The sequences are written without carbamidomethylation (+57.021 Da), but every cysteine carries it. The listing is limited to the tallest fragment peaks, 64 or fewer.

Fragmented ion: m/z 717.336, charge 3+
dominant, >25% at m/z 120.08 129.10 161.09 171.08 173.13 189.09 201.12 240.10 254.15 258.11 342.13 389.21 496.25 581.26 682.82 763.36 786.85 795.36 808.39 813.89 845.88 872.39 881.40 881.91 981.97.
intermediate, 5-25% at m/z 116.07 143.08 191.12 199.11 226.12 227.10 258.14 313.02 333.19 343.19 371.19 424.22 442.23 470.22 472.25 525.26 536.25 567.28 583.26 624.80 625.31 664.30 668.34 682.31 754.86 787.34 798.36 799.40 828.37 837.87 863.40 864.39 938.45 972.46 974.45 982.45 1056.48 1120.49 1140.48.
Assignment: TSSLATPEDKEQAQQM[+15.9949]NQK
ID confidence: confident
PTMs: oxidation on M16
Monoisotopic mass: 2148.9957 Da
Backbone bonds with an ion: 10 of 18
Source protein: Prolactin (PRL, P01236)
Residues: 88-106
Organism: Homo sapiens
Precursor neutral mass: 2148.986 Da
Peak identities: y3 389.21 | y4 536.25 | y5 664.30 | y7 863.40 | y9 1120.49 | y10 2+ 624.80 | y11 2+ 682.31 | y13 2+ 795.36 | y14 2+ 845.88 | b2 189.09 | b16 2+ 881.40 | y1-H2O 129.10 | y2-NH3 258.14 | y4-CH4SO 472.25 | y7-CH4SO 799.40 | y8-NH3 974.45 | y13-CH4SO 2+ 763.36 | y13-NH3 2+ 786.85 | y14-CH4SO 2+ 813.89 | y17-H2O 2+ 972.46 | b2-H2O 171.08 | b3-H2O 258.11 | b4-H2O 371.19 | b5-H2O 442.23 | b16-H2O 2+ 872.39 | a2 161.09 | internal SL-CO 173.13 | internal TP 199.11 | internal SL 201.12 | internal PE 227.10 | internal PED 342.13 | internal PEDK 470.22 | b16 2+ 13C 881.91

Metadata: Sample species: Homo sapiens. Fragmentation technique: HCD.